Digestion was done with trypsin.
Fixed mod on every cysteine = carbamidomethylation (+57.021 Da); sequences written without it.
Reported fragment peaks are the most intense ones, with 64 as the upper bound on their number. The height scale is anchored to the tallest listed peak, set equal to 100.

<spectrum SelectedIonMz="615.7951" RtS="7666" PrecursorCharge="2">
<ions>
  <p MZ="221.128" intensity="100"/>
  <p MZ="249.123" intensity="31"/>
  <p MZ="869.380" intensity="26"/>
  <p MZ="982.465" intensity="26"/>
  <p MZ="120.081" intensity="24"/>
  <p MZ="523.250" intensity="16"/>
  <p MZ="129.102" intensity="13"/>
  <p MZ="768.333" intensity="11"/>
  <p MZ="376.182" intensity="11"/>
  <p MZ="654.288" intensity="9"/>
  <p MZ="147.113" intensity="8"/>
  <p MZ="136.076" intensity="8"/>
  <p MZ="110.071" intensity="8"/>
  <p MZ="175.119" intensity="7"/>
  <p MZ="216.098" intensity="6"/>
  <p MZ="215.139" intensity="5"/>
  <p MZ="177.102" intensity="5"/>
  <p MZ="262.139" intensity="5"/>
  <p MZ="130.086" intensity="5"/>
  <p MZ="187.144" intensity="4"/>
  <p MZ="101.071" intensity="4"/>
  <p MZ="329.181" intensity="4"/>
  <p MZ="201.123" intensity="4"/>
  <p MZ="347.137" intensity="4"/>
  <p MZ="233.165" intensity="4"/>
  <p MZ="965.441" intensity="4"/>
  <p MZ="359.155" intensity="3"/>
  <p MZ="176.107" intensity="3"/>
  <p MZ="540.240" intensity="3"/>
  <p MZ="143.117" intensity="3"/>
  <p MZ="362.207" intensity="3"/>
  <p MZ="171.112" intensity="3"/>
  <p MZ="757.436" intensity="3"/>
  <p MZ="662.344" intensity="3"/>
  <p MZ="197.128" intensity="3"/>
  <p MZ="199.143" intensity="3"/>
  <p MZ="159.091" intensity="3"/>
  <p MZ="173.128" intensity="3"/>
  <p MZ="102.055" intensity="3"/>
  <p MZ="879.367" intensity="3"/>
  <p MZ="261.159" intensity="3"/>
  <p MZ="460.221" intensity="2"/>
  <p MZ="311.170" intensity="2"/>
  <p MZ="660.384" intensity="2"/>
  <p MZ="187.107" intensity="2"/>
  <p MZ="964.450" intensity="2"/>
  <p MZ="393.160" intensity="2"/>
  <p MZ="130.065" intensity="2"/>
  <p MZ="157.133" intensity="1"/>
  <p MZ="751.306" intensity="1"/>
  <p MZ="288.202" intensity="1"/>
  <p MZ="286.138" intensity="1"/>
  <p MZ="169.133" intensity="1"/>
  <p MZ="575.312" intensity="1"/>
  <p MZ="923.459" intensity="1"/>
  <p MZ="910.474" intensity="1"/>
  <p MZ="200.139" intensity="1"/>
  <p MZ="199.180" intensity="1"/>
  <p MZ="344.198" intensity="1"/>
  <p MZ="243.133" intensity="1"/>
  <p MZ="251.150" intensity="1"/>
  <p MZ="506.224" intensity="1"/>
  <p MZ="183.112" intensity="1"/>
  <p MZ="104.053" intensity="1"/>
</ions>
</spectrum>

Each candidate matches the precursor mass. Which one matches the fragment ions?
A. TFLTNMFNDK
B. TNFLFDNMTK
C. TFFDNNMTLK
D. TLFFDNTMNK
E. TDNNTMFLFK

TFLTNMFNDK, listed as A. b and y ions with a match: 10 for A, 2 for B, 3 for C, 5 for D and 1 for E.

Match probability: 99%
Ions assigned: Imm-M at 104.053; Imm-F at 120.081; y1-H2O at 129.102; y1-NH3 at 130.086; y1 at 147.113; int LT-CO at 187.144; int LT-H2O at 197.128; int LT at 215.139; int TN at 216.098; a2 at 221.128; int FL-CO at 233.165; b2 at 249.123; int FL at 261.159; y2 at 262.139; int LTN-H2O at 311.170; int LTN at 329.181; b3-H2O at 344.198; int TNM at 347.137; y3-NH3 at 359.155; b3 at 362.207; y3 at 376.182; int NMF at 393.160; int LTNM at 460.221; y4-NH3 at 506.224; y4 at 523.250; y5 at 654.288; y6-NH3 at 751.306; y6 at 768.333; y7 at 869.380; y8-H2O at 964.450; y8-NH3 at 965.441; y8 at 982.465